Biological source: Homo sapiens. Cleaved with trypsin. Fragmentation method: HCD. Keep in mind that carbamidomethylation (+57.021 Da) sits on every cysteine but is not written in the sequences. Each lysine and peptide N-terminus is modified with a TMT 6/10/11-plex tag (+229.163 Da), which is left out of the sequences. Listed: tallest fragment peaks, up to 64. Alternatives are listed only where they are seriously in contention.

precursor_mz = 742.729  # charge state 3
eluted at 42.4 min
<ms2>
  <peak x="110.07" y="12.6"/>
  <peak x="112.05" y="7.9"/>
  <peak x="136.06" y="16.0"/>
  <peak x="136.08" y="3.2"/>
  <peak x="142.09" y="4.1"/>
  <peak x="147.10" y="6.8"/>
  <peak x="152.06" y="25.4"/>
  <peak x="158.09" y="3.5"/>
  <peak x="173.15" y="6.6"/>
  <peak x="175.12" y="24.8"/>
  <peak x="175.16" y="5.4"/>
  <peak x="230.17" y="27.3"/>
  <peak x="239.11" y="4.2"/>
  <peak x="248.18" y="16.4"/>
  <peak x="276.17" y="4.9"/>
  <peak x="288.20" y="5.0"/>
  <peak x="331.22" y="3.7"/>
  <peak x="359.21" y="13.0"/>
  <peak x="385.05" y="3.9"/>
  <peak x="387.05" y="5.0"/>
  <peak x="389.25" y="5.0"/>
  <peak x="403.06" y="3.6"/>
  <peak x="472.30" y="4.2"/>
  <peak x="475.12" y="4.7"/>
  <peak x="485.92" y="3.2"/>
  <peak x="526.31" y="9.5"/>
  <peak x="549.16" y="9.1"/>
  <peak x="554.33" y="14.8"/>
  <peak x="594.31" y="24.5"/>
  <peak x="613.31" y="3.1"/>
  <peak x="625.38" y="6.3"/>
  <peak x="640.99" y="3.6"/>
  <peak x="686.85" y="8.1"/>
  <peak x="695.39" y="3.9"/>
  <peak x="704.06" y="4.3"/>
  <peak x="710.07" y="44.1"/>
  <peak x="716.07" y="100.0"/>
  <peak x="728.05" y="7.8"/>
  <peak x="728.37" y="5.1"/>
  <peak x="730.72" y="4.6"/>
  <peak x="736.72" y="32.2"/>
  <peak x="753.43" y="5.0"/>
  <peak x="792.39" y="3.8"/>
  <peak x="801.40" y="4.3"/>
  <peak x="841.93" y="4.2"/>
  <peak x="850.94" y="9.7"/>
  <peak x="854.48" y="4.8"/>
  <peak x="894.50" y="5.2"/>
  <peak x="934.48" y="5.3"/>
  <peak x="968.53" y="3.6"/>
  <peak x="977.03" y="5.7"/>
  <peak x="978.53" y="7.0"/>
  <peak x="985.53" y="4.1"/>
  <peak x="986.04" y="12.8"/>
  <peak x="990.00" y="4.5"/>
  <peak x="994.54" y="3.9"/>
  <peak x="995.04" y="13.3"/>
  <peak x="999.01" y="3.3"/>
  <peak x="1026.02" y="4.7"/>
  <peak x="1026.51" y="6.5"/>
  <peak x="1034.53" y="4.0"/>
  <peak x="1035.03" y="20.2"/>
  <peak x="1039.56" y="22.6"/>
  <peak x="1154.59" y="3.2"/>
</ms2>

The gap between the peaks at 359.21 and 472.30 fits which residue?
A difference of 113.09 is observed; it matches leucine or isoleucine (L/I), residue mass 113.08.

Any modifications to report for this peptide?
Yes (phosphorylation on Y3).

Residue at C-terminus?
Arginine (R).

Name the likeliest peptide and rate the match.
1) EIY(ph)KDANTQVHTLR 99%

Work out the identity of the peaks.
y1 (175.12), y2 (288.20), y3 (389.25), y4 (526.31), y5 (625.38), y6 (753.43), y7 (854.48), y8 (968.53), y9 (1039.56), y10 (1154.59), y13++ (934.48), b1 (359.21), b2 (472.30), b5++ (594.31), b7++ (686.85), b9++ (801.40), b10++ (850.94), y1-NH3 (158.09), b8-H2O++ (728.37), b9-H2O++ (792.39), b10-H2O++ (841.93), a1 (331.22), parent-H3PO4+++ (710.07), parent-H2O+++ (736.72), int HT (239.11), immonium H (110.07), immonium Y (136.08), intact tag (230.17)

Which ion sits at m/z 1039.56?
That peak, m/z 1039.56, is y9: the last 9 residues (ANTQVHTLR), charge 1+.